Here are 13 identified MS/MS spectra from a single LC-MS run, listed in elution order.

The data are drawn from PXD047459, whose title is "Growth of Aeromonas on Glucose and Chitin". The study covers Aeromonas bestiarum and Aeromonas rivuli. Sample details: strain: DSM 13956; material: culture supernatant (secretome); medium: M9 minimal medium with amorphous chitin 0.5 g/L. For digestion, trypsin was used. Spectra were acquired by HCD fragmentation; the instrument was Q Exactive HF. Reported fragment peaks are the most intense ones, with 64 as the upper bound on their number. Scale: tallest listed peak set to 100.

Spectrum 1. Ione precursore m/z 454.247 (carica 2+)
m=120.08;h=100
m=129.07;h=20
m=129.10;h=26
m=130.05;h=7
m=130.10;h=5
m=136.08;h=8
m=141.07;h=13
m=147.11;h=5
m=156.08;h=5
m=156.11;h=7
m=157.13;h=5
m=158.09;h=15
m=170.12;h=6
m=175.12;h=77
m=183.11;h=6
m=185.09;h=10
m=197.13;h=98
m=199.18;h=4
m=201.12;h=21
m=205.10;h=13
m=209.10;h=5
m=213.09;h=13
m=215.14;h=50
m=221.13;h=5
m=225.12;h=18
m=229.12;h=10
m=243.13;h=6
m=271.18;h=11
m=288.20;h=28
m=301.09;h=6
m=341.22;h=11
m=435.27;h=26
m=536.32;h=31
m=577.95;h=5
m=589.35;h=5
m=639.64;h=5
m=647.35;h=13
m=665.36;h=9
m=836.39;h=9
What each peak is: y1 at 175.12, y2 at 288.20, y3 at 435.27, y4 at 536.32, y5 at 665.36, b2 at 243.13, y1-NH3 at 158.09, y2-NH3 at 271.18, y5-H2O at 647.35, b2-H2O at 225.12, a2 at 215.14, imm F at 120.08
Peptide call: ELETFIR
How sure: 99%

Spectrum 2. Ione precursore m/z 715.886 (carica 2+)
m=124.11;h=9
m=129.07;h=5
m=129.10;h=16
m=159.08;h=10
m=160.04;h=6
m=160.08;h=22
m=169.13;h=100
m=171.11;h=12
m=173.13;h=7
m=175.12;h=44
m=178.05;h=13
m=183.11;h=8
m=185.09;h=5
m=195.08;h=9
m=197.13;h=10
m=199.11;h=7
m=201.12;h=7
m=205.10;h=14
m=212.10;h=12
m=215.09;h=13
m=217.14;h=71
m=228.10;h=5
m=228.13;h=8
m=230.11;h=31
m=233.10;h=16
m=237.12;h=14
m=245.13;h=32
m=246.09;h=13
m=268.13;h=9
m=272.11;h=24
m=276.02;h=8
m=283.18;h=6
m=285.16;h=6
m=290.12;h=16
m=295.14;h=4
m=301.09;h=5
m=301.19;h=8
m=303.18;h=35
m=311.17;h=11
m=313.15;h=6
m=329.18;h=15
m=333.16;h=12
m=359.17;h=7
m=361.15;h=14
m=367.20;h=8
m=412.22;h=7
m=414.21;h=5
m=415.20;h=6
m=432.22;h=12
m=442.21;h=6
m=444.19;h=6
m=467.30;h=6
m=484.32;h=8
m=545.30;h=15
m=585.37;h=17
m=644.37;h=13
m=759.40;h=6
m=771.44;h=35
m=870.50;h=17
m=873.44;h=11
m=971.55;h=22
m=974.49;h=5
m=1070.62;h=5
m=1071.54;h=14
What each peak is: y1 at 175.12, y4 at 484.32, y5 at 585.37, y7 at 771.44, y8 at 870.50, y9 at 971.55, y10 at 1070.62, b2 at 233.10, b3 at 290.12, b4 at 361.15, y4-NH3 at 467.30, b2-H2O at 215.09, b3-H2O at 272.11, b5-H2O at 442.21, a2 at 205.10, a4 at 333.16, internal TGA-H2O at 212.10, internal GAV at 228.13, internal TGA at 230.11, internal TGAV at 329.18
Peptide call: MTGAVTVGETPVIR
How sure: 99%

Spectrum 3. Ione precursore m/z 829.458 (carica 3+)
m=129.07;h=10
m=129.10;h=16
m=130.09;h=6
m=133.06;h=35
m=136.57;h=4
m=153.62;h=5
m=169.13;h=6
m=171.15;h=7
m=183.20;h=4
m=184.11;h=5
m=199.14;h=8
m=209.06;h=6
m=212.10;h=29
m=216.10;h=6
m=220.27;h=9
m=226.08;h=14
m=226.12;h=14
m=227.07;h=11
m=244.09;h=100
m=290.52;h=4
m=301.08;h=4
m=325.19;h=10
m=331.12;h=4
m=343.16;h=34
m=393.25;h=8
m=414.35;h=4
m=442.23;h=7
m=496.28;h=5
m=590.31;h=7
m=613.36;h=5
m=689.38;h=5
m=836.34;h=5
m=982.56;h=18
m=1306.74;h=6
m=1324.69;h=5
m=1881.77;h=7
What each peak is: y5 at 590.31, y6 at 689.38, y9 at 982.56, y12 at 1306.74, b2 at 244.09, b3 at 343.16, b4 at 442.23, y1-H2O at 129.10, y1-NH3 at 130.09, b2-H2O at 226.08, b2-NH3 at 227.07, a2 at 216.10, internal VV-CO at 171.15, internal PN-CO at 184.11, internal VV at 199.14, internal PN at 212.10, internal PQ at 226.12, internal PNL at 325.19, internal PPVV at 393.25
Peptide call: DQVVVTNKAPQPNLPPVVTVQDK
How sure: 90%

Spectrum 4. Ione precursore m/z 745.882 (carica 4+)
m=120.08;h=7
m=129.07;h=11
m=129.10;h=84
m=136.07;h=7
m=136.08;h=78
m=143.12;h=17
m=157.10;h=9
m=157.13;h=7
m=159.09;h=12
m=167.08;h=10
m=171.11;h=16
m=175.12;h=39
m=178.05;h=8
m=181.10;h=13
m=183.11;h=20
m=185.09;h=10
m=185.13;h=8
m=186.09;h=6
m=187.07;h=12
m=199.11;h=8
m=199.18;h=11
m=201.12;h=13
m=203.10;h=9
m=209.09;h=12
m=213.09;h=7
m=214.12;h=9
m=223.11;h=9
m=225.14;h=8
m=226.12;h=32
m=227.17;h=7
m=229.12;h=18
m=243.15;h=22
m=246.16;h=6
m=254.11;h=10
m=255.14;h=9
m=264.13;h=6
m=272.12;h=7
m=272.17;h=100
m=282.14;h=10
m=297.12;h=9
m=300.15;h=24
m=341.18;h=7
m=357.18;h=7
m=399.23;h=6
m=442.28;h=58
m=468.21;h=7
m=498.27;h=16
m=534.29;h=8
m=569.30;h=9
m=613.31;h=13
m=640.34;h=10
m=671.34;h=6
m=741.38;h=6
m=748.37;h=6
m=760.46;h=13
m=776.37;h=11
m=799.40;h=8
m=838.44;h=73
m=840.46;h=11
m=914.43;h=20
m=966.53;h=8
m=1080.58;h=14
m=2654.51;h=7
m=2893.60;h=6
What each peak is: y1 at 175.12, y2 at 272.17, y4 at 498.27, y5 at 569.30, y6 at 640.34, y7 at 741.38, y8 at 838.44, y9 at 966.53, y10 at 1080.58, b2 at 229.12, b5 at 613.31, b6 at 776.37, y2-NH3 at 255.14, a2 at 201.12, a6 at 748.37, internal PTT-H2O at 282.14, internal PTT at 300.15, internal PTAA at 341.18, internal GLDA at 357.18, internal DALV at 399.23, imm Y at 136.08
Peptide call: LDNNRYPTTEQGLDALVNKPTAAPEPR
How sure: 90%

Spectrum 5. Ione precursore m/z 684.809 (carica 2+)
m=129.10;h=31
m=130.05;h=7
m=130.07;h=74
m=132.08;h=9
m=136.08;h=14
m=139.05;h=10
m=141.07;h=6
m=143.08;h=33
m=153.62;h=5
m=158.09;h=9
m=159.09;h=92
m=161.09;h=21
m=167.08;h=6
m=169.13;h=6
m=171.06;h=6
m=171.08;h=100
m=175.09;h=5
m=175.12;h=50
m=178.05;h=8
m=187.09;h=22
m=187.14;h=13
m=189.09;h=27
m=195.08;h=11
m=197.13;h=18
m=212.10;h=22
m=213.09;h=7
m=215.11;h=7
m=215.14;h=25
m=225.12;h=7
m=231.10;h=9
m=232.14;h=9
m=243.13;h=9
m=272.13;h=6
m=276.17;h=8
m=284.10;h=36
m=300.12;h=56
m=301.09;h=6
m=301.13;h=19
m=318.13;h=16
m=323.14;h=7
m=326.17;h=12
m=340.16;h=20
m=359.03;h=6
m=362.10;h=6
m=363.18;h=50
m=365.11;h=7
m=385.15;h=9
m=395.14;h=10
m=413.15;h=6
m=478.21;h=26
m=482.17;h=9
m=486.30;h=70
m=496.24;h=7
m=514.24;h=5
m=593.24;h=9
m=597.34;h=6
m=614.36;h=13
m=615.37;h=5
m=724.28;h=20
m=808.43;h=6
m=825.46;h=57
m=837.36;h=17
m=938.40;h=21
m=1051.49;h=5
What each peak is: y1 at 175.12, y2 at 232.14, y3 at 363.18, y4 at 478.21, y5 at 593.24, y6 at 724.28, y7 at 837.36, y8 at 938.40, y9 at 1051.49, b2 at 189.09, b3 at 318.13, y1-NH3 at 158.09, y2-NH3 at 215.11, b2-H2O at 171.08, b3-H2O at 300.12, a2 at 161.09, internal MDD at 362.10
Peptide call: STELTIMDDMGR
How sure: 99%

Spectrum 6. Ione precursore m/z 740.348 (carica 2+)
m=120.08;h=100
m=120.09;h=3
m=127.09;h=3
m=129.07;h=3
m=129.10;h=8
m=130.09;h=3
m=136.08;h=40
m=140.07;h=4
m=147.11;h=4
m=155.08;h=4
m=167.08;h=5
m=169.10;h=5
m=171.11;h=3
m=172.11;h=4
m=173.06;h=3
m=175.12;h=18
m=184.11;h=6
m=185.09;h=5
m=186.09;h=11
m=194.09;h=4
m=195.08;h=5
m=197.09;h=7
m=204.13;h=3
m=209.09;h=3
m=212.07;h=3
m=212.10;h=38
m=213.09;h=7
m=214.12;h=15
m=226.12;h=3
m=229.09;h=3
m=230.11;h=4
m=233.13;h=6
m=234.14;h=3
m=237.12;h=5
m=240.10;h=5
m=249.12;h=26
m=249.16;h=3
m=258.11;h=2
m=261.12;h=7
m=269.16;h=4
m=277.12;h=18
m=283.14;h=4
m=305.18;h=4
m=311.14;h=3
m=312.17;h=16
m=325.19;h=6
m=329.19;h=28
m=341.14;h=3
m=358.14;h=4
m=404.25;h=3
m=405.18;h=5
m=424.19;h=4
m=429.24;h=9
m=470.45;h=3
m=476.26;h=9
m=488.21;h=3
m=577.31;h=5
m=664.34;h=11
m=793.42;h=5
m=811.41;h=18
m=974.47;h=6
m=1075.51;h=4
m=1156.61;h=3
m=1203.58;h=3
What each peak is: y1 at 175.12, y3 at 329.19, y4 at 476.26, y5 at 577.31, y6 at 664.34, y7 at 811.41, y8 at 974.47, y9 at 1075.51, y10 at 1203.58, b2 at 277.12, b3 at 405.18, y3-NH3 at 312.17, b4-H2O at 488.21, a2 at 249.12, internal PG-CO at 127.09, internal PG at 155.08, internal QT-H2O at 212.10, internal QT at 230.11, internal EQ-H2O at 240.10, internal EQ at 258.11, internal YF-CO at 283.14, internal YF at 311.14, imm F at 120.08, imm Y at 136.08
Peptide call: FEQTYFSTFPGR
How sure: 99%

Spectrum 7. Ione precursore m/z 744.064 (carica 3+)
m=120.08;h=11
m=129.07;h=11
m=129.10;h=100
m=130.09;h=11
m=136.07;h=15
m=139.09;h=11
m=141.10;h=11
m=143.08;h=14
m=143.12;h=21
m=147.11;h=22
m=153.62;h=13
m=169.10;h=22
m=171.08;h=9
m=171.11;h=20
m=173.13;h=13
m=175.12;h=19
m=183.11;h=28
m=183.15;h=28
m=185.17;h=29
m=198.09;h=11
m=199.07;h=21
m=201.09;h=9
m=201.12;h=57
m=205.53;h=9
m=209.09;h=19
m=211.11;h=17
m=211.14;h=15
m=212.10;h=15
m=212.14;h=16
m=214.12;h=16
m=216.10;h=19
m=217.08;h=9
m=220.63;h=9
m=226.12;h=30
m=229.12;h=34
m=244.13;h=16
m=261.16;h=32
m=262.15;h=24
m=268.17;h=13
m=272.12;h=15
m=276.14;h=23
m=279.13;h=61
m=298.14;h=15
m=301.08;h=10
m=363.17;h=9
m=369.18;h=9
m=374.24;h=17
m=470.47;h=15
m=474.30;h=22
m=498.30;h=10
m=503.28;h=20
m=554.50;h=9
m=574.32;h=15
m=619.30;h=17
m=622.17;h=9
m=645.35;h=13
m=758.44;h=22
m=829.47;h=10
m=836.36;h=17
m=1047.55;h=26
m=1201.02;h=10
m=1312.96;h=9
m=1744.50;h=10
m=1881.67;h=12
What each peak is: y1 at 147.11, y2 at 261.16, y3 at 374.24, y4 at 503.28, y5 at 574.32, y6 at 645.35, y7 at 758.44, y8 at 829.47, b2 at 276.14, b3 at 363.17, y1-H2O at 129.10, y1-NH3 at 130.09, y2-NH3 at 244.13, b2-CH4SO at 212.14
Peptide call: M[+15.9949]KSPIGLDTVQSQALAAELNK
How sure: 99%

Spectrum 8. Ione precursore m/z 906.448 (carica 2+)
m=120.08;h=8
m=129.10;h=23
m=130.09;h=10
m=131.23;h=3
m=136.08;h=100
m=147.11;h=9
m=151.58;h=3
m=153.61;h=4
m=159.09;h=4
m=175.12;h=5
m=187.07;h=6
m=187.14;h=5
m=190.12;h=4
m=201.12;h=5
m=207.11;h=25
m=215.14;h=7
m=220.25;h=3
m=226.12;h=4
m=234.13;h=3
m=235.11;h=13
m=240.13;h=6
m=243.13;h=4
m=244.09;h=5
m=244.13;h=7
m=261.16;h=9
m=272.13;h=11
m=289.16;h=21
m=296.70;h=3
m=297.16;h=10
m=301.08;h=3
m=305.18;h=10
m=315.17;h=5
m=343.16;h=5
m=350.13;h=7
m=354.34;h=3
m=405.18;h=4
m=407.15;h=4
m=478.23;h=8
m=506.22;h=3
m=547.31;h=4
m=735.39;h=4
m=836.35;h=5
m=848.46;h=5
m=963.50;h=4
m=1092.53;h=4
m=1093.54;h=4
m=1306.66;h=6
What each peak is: y1 at 147.11, y3 at 305.18, y5 at 547.31, y7 at 735.39, y8 at 848.46, y9 at 963.50, y10 at 1092.53, y12 at 1306.66, b2 at 235.11, b3 at 350.13, b4 at 407.15, b5 at 506.22, y1-H2O at 129.10, y1-NH3 at 130.09, y2-NH3 at 201.12, a2 at 207.11, a5 at 478.23, internal AD at 187.07, internal TL-CO at 187.14, internal TL at 215.14, internal LE at 243.13, internal ADG at 244.09, internal DGV at 272.13, imm Y at 136.08, y10 M+1 at 1093.54
Peptide call: YADGVTLEDLSTLESAK
How sure: 99%

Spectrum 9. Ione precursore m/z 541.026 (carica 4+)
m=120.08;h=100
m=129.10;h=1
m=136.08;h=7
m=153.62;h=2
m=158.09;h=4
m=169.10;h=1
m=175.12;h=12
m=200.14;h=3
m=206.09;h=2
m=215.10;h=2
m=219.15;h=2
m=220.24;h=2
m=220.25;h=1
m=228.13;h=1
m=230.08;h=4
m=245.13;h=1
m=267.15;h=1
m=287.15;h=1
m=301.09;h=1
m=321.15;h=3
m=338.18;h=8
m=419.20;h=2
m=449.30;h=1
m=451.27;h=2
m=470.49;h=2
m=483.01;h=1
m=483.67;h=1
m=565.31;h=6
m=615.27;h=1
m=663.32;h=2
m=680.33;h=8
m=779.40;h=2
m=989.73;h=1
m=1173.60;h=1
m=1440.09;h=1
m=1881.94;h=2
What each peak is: y1 at 175.12, y2 at 338.18, y3 at 451.27, y4 at 565.31, y5 at 680.33, y6 at 779.40, b3 at 419.20, y1-NH3 at 158.09, y2-NH3 at 321.15, b2-NH3 at 287.15, internal NI-CO at 200.14, internal DV at 215.10, internal NI at 228.13, internal DN at 230.08, imm F at 120.08, imm Y at 136.08
Peptide call: FRDEGRDVLFFVDNIYR
How sure: 90%

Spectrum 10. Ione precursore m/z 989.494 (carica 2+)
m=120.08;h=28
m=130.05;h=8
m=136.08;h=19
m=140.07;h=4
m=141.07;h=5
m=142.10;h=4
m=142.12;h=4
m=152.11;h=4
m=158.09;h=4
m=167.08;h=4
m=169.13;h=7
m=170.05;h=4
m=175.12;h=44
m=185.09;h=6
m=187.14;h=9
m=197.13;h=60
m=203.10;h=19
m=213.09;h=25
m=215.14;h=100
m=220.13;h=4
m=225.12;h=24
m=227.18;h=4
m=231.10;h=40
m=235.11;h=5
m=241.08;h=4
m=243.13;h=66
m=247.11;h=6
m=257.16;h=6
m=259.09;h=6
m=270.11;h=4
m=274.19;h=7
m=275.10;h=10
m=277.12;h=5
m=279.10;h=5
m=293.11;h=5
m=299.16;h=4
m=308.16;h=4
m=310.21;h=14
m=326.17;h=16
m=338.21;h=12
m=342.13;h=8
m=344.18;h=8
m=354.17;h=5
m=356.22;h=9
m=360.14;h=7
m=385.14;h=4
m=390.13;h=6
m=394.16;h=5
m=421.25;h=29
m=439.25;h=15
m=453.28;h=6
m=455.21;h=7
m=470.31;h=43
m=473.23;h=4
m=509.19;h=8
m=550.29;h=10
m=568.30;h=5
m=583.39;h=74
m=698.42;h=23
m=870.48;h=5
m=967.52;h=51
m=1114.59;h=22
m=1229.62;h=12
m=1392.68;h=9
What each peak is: y1 at 175.12, y2 at 274.19, y4 at 470.31, y5 at 583.39, y6 at 698.42, y8 at 870.48, y9 at 967.52, y10 at 1114.59, y11 at 1229.62, y12 at 1392.68, b2 at 243.13, b3 at 356.22, y1-NH3 at 158.09, y2-NH3 at 257.16, y4-NH3 at 453.28, b2-H2O at 225.12, b3-H2O at 338.21, b4-H2O at 439.25, b5-H2O at 568.30, a2 at 215.14, internal PV-CO at 169.13, internal PV at 197.13, internal TE-CO at 203.10, internal TE-H2O at 213.09, internal LL at 227.18, internal TE at 231.10, internal PGD at 270.11, internal EY-H2O at 275.10, internal YD at 279.10, internal EY at 293.11, internal LPV at 310.21, internal DLP at 326.17, internal LTE at 344.18, internal PGDD at 385.14, internal TEY at 394.16, imm F at 120.08, imm Y at 136.08
Peptide call: ELLTEYDFPGDDLPVVR
How sure: 99%

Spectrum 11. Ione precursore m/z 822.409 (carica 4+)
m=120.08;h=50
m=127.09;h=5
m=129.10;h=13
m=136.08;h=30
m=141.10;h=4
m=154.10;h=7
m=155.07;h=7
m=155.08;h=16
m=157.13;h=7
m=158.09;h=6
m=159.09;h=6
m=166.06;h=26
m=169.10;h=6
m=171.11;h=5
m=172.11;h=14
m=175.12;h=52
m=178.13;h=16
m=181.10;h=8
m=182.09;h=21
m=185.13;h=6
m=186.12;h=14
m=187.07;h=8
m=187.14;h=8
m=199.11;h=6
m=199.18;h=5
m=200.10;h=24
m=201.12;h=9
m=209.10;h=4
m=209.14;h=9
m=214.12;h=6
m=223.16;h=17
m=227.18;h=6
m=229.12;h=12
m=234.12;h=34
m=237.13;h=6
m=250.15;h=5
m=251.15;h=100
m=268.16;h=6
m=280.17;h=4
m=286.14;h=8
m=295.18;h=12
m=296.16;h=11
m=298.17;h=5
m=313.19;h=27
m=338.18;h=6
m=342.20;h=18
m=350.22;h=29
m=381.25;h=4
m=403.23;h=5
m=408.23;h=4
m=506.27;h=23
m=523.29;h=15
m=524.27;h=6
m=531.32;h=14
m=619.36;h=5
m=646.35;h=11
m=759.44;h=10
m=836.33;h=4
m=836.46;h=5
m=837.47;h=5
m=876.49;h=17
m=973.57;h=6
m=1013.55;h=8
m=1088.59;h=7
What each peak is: y1 at 175.12, y3 at 403.23, y4 at 531.32, y5 at 646.35, y6 at 759.44, y8 at 973.57, y9 at 1088.59, b2 at 251.15, b3 at 350.22, y1-NH3 at 158.09, a2 at 223.16, internal GEV at 286.14, internal LLD at 342.20, imm F at 120.08, imm Y at 136.08
Peptide call: LHVSGGEVFANSQHADMYAAIDTLLDKLDR
How sure: 90%

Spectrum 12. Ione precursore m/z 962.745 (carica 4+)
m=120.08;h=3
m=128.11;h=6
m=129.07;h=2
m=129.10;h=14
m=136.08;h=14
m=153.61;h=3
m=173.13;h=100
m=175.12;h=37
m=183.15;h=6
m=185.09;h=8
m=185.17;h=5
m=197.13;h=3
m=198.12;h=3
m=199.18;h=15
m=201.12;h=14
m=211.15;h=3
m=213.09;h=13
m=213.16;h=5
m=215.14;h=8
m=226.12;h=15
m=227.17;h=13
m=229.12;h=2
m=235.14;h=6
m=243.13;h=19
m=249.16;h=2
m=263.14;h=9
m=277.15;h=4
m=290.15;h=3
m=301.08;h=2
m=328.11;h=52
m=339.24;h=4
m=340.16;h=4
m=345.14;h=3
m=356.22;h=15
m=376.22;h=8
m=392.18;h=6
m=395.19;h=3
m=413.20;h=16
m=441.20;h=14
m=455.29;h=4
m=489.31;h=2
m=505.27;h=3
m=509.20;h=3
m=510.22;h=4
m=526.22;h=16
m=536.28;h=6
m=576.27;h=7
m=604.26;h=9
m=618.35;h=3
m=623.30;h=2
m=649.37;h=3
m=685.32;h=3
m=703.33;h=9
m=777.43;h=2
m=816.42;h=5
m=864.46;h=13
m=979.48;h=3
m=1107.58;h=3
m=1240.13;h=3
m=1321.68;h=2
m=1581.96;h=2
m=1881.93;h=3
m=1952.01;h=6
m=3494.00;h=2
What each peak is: y1 at 175.12, y2 at 290.15, y4 at 536.28, y5 at 649.37, y7 at 777.43, y8 at 864.46, y9 at 979.48, y10 at 1107.58, y12 at 1321.68, y17 at 1952.01, b2 at 201.12, b4 at 413.20, b4-H2O at 395.19, b5-H2O at 510.22, b6-H2O at 623.30, a2 at 173.13, internal GA at 129.07, internal LP-CO at 183.15, internal PD-CO at 185.09, internal VI-CO at 185.17, internal PQ-CO at 198.12, internal II-CO at 199.18, internal LP at 211.15, internal PD at 213.09, internal VI at 213.16, internal IE-CO at 215.14, internal PQ at 226.12, internal II at 227.17, internal DI at 229.12, internal YV-CO at 235.14, internal IE at 243.13, internal IY-CO at 249.16, internal YV at 263.14, internal IY at 277.15, internal PDD at 328.11, internal PIK at 339.24, internal PQN at 340.16, internal IIE at 356.22, internal IYV at 376.22, internal DIY at 392.18, internal LPDD at 441.20, internal VIIE at 455.29, internal IYVI at 489.31, internal PQNAD at 526.22, internal PDDIY at 604.26, internal PDDIYV at 703.33, imm F at 120.08, imm Y at 136.08
Peptide call: SLPDDIYVIIEIPQNADPIKYEVDKDSGAIFVDR
How sure: 90%

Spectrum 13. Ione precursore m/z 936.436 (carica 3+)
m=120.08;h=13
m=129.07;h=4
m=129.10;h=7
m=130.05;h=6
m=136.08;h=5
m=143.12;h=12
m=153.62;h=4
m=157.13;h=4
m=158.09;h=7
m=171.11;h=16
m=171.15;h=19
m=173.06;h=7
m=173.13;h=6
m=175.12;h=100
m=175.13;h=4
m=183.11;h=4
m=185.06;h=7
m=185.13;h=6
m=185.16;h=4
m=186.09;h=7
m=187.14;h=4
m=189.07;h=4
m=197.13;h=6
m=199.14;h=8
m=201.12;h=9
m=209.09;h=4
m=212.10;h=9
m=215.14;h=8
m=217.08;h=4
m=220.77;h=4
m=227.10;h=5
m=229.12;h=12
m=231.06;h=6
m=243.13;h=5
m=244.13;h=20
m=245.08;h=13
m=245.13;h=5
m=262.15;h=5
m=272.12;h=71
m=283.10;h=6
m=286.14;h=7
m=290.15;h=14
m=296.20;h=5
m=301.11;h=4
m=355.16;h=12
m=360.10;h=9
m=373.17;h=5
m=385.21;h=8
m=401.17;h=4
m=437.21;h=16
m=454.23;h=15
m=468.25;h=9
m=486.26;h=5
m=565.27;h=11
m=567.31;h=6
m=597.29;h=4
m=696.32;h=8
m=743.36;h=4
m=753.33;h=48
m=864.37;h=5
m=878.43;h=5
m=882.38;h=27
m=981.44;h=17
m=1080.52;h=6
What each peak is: y1 at 175.12, y2 at 290.15, y3 at 437.21, y4 at 565.27, y5 at 696.32, y6 at 753.33, y7 at 882.38, y8 at 981.44, y9 at 1080.52, b2 at 173.06, b3 at 272.12, b4 at 385.21, b5 at 486.26, y1-NH3 at 158.09, y7-H2O at 864.37, b5-H2O at 468.25, b6-H2O at 567.31, a3 at 244.13, internal GL-CO at 143.12, internal LA-CO at 157.13, internal GL at 171.11, internal VV-CO at 171.15, internal TV-CO at 173.13, internal TV-H2O at 183.11, internal LA at 185.13, internal GQ at 186.09, internal IT-CO at 187.14, internal GM at 189.07, internal IT-H2O at 197.13, internal VV at 199.14, internal TV at 201.12, internal IT at 215.14, internal ED-CO at 217.08, internal VE at 229.12, internal DD at 231.06, internal EL at 243.13, internal ED at 245.08, internal GLD at 286.14, internal DDE at 360.10, internal VEDG at 401.17, imm F at 120.08
Peptide call: DGVITVEDGQGLDDELAVVEGMQFDR
How sure: 99%